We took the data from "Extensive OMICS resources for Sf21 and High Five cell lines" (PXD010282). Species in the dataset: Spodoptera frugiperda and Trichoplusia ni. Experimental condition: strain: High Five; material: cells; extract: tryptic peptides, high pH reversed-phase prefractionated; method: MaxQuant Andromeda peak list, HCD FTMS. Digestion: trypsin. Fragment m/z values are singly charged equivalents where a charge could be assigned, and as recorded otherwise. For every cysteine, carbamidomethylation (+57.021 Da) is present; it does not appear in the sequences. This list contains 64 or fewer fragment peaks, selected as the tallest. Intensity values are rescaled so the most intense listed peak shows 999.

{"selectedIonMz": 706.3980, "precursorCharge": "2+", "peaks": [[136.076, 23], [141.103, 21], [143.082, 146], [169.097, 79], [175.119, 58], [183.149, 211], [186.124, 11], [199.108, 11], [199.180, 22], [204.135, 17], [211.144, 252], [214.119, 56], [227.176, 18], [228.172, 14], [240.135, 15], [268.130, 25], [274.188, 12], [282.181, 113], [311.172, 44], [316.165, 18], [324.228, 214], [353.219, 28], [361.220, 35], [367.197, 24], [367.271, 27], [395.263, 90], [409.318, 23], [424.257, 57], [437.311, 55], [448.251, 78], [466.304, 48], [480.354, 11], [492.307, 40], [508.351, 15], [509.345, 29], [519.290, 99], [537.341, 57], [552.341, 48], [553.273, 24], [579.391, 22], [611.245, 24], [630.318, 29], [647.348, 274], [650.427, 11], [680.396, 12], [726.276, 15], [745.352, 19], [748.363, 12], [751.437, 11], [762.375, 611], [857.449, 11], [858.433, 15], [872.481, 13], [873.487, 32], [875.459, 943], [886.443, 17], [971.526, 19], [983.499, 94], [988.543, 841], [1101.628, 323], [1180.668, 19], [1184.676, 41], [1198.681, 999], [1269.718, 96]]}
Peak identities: 175.119 [y1], 274.188 [y2], 361.220 [y3], 448.251 [y4], 519.290 [y5], 647.348 [y6], 762.375 [y7], 875.459 [y8], 988.543 [y9], 1101.628 [y10], 1198.681 [y11], 1269.718 [y12], 143.082 [b2], 214.119 [b3], 311.172 [b4], 424.257 [b5], 537.341 [b6], 650.427 [b7], 630.318 [y6-NH3], 745.352 [y7-NH3], 857.449 [y8-H2O], 858.433 [y8-NH3], 971.526 [y9-NH3], 1180.668 [y11-H2O], 186.124 [a3], 509.345 [a6], 141.103 [int(AP-CO)], 169.097 [int(AP)], 183.149 [int(PL-CO)], 199.180 [int(LL-CO)], 211.144 [int(PL)], 227.176 [int(LL)], 240.135 [int(AAP)], 282.181 [int(APL)], 324.228 [int(PLL)], 353.219 [int(AAPL)], 395.263 [int(APLL)], 437.311 [int(PLLL)], 552.341 [int(PLLLD)], 680.396 [int(PLLLDQ)]
Match: AAAPLLLDQASSVR [near certain]
Chemical formula: C61H106N18O20
Calculated monoisotopic mass: 1410.7831 Da
Bonds covered: 12 of 13
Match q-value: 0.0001
Protein: HEAT repeat-containing protein 3 (LOC113497036, A0A7E5VVC6)
Protein positions: 80-93
Measured neutral mass: 1410.781 Da
Order taken from the database: none